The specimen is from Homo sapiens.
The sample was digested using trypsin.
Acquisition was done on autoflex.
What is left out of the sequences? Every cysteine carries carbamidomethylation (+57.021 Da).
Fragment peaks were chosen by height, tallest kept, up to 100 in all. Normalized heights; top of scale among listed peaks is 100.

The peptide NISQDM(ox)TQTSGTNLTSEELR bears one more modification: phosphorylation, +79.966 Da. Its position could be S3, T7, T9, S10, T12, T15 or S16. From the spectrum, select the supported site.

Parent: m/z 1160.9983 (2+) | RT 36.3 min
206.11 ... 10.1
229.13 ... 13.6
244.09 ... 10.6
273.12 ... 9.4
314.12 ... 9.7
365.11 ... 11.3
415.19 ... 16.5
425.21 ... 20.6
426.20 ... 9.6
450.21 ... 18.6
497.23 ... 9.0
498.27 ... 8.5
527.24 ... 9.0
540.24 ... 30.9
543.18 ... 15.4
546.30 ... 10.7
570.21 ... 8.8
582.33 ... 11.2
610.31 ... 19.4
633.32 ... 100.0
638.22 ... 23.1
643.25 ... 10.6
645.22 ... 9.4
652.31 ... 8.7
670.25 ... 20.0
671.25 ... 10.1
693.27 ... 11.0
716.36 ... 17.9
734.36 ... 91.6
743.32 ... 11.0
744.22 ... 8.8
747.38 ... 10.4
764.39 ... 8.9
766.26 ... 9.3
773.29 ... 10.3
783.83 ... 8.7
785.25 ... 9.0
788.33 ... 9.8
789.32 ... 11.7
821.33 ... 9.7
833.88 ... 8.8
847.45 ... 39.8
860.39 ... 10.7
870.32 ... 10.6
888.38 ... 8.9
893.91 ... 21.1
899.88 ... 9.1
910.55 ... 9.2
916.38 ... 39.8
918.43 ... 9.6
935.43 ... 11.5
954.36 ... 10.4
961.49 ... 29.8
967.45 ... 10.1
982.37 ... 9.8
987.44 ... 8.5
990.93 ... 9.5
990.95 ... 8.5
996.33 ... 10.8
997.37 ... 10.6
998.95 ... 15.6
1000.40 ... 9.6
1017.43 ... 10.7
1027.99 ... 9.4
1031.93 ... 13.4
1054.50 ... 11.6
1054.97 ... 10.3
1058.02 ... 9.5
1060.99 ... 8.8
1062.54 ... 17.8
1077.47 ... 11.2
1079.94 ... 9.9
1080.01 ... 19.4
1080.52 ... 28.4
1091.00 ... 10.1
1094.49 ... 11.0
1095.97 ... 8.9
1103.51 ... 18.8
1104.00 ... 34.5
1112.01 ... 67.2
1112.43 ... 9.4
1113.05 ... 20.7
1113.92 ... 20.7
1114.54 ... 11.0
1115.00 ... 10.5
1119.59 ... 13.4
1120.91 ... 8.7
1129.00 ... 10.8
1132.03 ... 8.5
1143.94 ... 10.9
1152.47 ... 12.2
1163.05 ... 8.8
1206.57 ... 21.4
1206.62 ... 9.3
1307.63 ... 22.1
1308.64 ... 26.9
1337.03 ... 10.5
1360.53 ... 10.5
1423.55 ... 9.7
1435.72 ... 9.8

Localization to S3 is in line with b5+ at 638.22 and b6+ at 785.25; localization to T7 is not. A modification at S3 accounts for b5+ at 638.22, y12+ at 1307.63 and y13+ at 1435.72, whereas one at T9 does not. The fragment evidence, b5+ at 638.22, y11+ at 1206.57 and y12+ at 1307.63, agrees with S3 but not with S10. NIS(ph)QDM(ox)TQTSGTNLTSEELR, with S3 as the site.

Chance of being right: 0.95
Interpreted peaks: 425.21: b4-H3PO4+, 540.24: b5-H3PO4+, 633.32: y5+, 638.22: b5+, 716.36: y6-H2O+, 734.36: y6+, 785.25: b6+, 788.33: b7-H3PO4+, 833.88: y15-NH3++, 847.45: y7+, 916.38: b8-H3PO4+, 961.49: y8+, 996.33: b8-H2O+, 1017.43: b9-H3PO4+, 1062.54: y9+, 1112.01: parent-H3PO4++, 1129.00: parent-CH4SO++, 1152.47: parent-NH3++, 1206.57: y11+, 1307.63: y12+, 1360.53: b12+, 1435.72: y13+